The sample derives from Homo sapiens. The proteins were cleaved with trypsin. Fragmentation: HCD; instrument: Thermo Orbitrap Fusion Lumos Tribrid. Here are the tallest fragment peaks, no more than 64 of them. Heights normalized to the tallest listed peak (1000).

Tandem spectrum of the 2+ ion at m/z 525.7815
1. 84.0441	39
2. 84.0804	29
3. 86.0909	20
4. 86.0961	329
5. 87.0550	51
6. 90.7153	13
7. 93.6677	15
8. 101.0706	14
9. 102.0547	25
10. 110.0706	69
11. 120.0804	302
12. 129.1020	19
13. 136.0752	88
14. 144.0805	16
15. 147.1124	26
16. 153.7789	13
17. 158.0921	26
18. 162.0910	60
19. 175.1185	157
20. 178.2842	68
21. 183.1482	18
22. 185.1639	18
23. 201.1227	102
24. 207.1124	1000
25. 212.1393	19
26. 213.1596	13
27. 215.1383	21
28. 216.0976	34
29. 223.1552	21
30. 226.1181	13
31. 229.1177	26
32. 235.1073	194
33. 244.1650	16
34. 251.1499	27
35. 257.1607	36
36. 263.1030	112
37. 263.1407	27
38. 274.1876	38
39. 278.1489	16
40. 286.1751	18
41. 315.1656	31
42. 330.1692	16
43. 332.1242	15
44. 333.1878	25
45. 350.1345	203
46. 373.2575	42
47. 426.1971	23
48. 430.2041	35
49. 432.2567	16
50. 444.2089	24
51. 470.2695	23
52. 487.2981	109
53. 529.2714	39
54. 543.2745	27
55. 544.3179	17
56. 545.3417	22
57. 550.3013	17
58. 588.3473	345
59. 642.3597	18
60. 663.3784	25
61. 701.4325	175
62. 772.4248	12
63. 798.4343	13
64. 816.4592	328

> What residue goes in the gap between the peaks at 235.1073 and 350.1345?
It works out to 115.0272, which fits aspartate (D) (residue mass 115.0269).

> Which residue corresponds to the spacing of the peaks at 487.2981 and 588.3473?
Gap 101.0492: threonine (T), residue mass 101.0477.

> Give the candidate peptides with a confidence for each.
- SFDITNVVR, probability 0.99

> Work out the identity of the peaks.
y1 at 175.1185 | y2 at 274.1876 | y3 at 373.2575 | y4 at 487.2981 | y5 at 588.3473 | y6 at 701.4325 | y7 at 816.4592 | b2 at 235.1073 | b3 at 350.1345 | y1-17 at 158.0921 | y2-17 at 257.1607 | y4-17 at 470.2695 | b3-18 at 332.1242 | a2 at 207.1124 | int. DI-28 at 201.1227 | int. IT at 215.1383 | int. TN at 216.0976 | int. DI at 229.1177 | int. FD at 263.1030 | int. TNV at 315.1656 | int. DIT at 330.1692 | int. DITN at 444.2089 | Imm-L/I at 86.0961 | Imm-N at 87.0550 | Imm-F at 120.0804

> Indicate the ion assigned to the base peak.
Peak m/z 207.1124 -> a2: the first 2 residues (SF), charge 1+, minus CO.

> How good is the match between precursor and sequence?
-2.0 ppm, based on a calculated m/z of 525.7826.

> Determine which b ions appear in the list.
b2 and b3.